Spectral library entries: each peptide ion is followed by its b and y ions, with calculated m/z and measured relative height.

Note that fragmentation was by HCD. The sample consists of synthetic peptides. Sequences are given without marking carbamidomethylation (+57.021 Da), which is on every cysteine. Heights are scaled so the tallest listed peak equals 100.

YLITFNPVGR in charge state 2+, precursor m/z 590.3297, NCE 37
<peaks>
(175.119 11%) y_1,
(232.140 7%) y_2,
(271.656 1%) y_5²⁺,
(277.155 60%) b_2,
(331.209 2%) y_3,
(390.239 2%) b_3,
(428.262 46%) y_4,
(491.286 1%) b_4,
(542.305 29%) y_5,
(689.373 48%) y_6,
(790.421 100%) y_7,
(903.505 81%) y_8,
(1016.589 7%) y_9
</peaks>

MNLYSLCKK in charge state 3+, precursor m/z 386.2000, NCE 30
<peaks>
(147.113 15%) y_1,
(218.123 2%) y_3²⁺,
(246.091 24%) b_2,
(274.665 2%) y_4²⁺,
(275.208 21%) y_2,
(318.181 17%) y_5²⁺,
(359.175 5%) b_3,
(399.713 22%) y_6²⁺,
(435.238 53%) y_3,
(456.255 13%) y_7²⁺,
(513.276 7%) y_8²⁺,
(548.323 31%) y_4,
(635.354 100%) y_5,
(798.418 94%) y_6,
(911.502 5%) y_7
</peaks>

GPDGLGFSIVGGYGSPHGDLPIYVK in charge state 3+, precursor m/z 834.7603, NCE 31
<peaks>
(147.113 57%) y_1,
(155.081 34%) b_2,
(246.181 54%) y_2,
(270.108 100%) b_3,
(327.130 55%) b_4,
(409.245 55%) y_3,
(440.214 51%) b_5,
(497.235 12%) b_6,
(521.290 23%) y_9²⁺,
(569.816 25%) y_10²⁺,
(613.332 8%) y_11²⁺,
(619.381 56%) y_5,
(641.843 8%) y_12²⁺,
(644.304 17%) b_7,
(723.375 8%) y_13²⁺,
(732.465 33%) y_6,
(751.886 18%) y_14²⁺,
(780.396 52%) y_15²⁺,
(829.930 70%) y_16²⁺,
(844.420 8%) b_9,
(847.492 8%) y_7,
(886.473 18%) y_17²⁺,
(904.514 45%) y_8,
(929.989 56%) y_18²⁺,
(942.450 14%) b_20²⁺,
(943.488 11%) b_10,
(1003.523 56%) y_19²⁺,
(1032.033 47%) y_20²⁺,
(1041.573 21%) y_9,
(1088.575 12%) y_21²⁺,
(1117.086 6%) y_22²⁺,
(1138.625 66%) y_10,
(1225.658 11%) y_11,
(1282.679 31%) y_12,
(1445.742 18%) y_13,
(1502.764 13%) y_14,
(1559.785 45%) y_15,
(1658.854 18%) y_16
</peaks>

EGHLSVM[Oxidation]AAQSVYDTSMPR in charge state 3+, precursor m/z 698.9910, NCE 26
<peaks>
(175.119 6%) y_1,
(272.172 19%) y_2,
(385.679 9%) b_7²⁺,
(421.197 41%) b_8²⁺,
(456.716 21%) b_9²⁺,
(520.745 21%) b_10²⁺,
(564.261 19%) b_11²⁺,
(591.292 33%) y_5,
(706.319 45%) y_6,
(770.350 7%) b_7,
(841.387 21%) b_8,
(869.382 100%) y_7,
(912.401 33%) b_17²⁺,
(912.424 33%) b_9,
(968.451 22%) y_8,
(1055.483 28%) y_9
</peaks>

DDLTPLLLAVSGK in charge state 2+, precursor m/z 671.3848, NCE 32
<peaks>
(147.113 2%) y_1,
(204.134 3%) y_2,
(231.061 17%) b_2,
(291.166 11%) y_3,
(344.145 26%) b_3,
(390.235 8%) y_4,
(445.193 24%) b_4,
(449.292 19%) y_9²⁺,
(461.272 12%) y_5,
(499.816 3%) y_10²⁺,
(542.246 1%) b_5,
(574.356 13%) y_6,
(655.330 1%) b_6,
(687.440 15%) y_7,
(768.414 1%) b_7,
(800.524 7%) y_8,
(897.577 100%) y_9,
(998.624 16%) y_10,
(1111.708 2%) y_11
</peaks>

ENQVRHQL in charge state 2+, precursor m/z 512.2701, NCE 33
<peaks>
(132.102 13%) y_1,
(244.093 16%) b_2,
(260.160 22%) y_2,
(372.151 19%) b_3,
(382.694 35%) b_6²⁺,
(397.219 26%) y_3,
(446.723 86%) b_7²⁺,
(553.320 93%) y_4,
(627.321 72%) b_5,
(652.389 69%) y_5,
(764.380 100%) b_6,
(780.448 72%) y_6
</peaks>